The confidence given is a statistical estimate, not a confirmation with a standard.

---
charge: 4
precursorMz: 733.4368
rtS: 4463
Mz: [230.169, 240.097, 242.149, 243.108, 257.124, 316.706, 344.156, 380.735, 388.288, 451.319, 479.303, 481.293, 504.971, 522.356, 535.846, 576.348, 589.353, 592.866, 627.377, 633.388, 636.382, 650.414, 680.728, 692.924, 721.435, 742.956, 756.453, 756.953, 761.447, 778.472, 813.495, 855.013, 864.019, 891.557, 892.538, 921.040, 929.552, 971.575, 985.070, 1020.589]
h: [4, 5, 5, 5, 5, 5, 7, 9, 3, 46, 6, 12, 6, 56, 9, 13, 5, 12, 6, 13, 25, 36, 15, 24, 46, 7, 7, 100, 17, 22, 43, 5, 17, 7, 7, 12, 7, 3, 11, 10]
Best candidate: (tmtpro)-K(tmtpro)GYINSLGALTGGQALQQAK(tmtpro)
Posterior probability: 99%
Modified residues: a TMTpro tag on the N-terminus, a TMTpro tag on K1 and a TMTpro tag on K20
Chemical formula: C112[13C]21H223N29[15N]6O37
Theoretical neutral mass: 2929.7171 Da
Matched intensity: 85%
Bonds covered: 17 of 19
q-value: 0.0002
Neutral mass: 2929.718 Da
Peak assignments:
  451.319 y1+
  522.356 y2+
  650.414 y3+
  778.472 y4+
  891.557 y5+
  479.303 b3++
  535.846 b4++
  592.866 b5++
  636.382 b6++
  692.924 b7++
  721.435 b8++
  756.953 b9++
  813.495 b10++
  864.019 b11++
  892.538 b12++
  921.040 b13++
  985.070 b14++
  1020.589 b15++
  633.388 y3-NH3+
  761.447 y4-NH3+
  627.377 b6-H2O++
  855.013 b11-H2O++
  242.149 internal LQ
  243.108 internal GGQ
  257.124 internal QQ
  344.156 internal TGGQ

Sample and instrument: The proteins were cleaved with trypsin. Instrument | Orbitrap Fusion Lumos.